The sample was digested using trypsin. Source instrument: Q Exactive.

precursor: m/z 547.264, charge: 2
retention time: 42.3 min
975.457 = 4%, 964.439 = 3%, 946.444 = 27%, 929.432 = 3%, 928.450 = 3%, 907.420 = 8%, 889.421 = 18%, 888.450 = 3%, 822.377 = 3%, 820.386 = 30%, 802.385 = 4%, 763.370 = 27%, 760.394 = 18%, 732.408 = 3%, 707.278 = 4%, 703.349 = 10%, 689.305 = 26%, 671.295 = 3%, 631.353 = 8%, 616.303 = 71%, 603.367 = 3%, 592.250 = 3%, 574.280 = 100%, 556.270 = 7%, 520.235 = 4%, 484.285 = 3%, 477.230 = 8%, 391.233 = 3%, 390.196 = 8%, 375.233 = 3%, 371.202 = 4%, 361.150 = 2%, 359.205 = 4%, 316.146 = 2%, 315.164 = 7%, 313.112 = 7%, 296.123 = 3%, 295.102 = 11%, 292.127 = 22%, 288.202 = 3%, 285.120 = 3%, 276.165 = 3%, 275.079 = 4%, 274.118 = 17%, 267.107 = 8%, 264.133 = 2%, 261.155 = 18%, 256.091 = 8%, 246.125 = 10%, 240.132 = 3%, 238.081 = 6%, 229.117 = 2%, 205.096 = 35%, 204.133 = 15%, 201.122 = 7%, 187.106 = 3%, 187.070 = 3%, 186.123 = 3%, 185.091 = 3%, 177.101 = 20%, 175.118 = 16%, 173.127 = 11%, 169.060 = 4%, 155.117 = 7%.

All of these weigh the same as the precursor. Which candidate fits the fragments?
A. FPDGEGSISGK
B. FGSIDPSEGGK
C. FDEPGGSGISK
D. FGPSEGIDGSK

FGSIDPSEGGK, choice B.

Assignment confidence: 0.99
Peaks accounted for:
  204.133 y2
  261.155 y3
  390.196 y4
  477.230 y5
  574.280 y6
  689.305 y7
  802.385 y8
  889.421 y9
  946.444 y10
  205.096 b2
  292.127 b3
  520.235 b5
  186.123 y2-H2O
  187.106 y2-NH3
  556.270 y6-H2O
  671.295 y7-H2O
  274.118 b3-H2O
  177.101 a2
  264.133 a3
  169.060 int EG-H2O
  173.127 int SI-CO
  185.091 int PS
  187.070 int EG
  201.122 int SI
  229.117 int ID
  316.146 int SID